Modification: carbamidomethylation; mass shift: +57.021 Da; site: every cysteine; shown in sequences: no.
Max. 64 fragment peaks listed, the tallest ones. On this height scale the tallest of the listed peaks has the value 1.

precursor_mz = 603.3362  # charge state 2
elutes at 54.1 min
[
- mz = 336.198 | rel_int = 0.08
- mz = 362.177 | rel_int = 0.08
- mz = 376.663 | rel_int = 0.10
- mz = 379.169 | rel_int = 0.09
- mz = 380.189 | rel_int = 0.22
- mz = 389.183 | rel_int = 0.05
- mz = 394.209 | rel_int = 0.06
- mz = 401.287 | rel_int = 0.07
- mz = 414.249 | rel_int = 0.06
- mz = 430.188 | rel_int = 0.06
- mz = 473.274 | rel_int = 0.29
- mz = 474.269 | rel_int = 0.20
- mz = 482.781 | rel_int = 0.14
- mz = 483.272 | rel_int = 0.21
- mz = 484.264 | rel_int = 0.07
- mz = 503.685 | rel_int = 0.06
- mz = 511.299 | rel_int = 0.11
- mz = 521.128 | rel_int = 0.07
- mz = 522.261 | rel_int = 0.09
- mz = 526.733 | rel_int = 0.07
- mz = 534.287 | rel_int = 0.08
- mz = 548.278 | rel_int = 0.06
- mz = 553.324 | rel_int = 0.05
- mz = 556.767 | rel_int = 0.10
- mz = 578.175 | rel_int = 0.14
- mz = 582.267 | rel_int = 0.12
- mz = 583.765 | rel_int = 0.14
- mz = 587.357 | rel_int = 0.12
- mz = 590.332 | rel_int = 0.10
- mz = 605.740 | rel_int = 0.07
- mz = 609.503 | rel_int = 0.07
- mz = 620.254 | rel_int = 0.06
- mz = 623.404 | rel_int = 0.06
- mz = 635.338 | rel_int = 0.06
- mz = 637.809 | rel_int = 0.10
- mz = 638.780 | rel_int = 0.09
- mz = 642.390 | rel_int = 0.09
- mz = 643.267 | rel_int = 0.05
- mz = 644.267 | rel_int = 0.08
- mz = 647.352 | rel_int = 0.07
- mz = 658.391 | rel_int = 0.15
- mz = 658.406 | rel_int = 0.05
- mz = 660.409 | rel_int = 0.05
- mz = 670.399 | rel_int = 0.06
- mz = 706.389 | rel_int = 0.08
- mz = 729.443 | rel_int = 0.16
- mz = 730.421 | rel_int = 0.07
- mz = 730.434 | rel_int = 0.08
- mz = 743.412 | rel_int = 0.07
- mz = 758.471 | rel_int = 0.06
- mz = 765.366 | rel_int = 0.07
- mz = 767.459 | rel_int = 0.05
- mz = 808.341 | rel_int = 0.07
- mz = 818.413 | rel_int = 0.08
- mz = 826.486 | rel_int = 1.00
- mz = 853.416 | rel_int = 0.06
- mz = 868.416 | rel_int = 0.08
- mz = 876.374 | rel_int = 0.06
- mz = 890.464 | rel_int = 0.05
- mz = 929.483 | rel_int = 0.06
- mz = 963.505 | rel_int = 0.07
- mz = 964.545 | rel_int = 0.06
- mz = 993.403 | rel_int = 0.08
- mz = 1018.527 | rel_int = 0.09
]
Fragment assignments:
401.287  y3+ +LLR
587.357  y4+ +W
658.406  y5+ +A
729.443  y6+ +A
826.486  y7+ +P
380.189  b3+ +LEH
548.278  b5+ +PA
362.177  b3-H2O+
Sequence: LEHPAAWLLR (prob. 99%)
PTMs: none; Calculated mass: 1204.6717 Da; Error: -11.5 ppm; Share of listed intensity explained: 27%; Bond coverage: 5 of 9; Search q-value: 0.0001

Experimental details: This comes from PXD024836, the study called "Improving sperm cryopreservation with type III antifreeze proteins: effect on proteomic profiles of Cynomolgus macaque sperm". Proteins were proteolysed with trypsin. Instrument for these spectra: timsTOF Pro.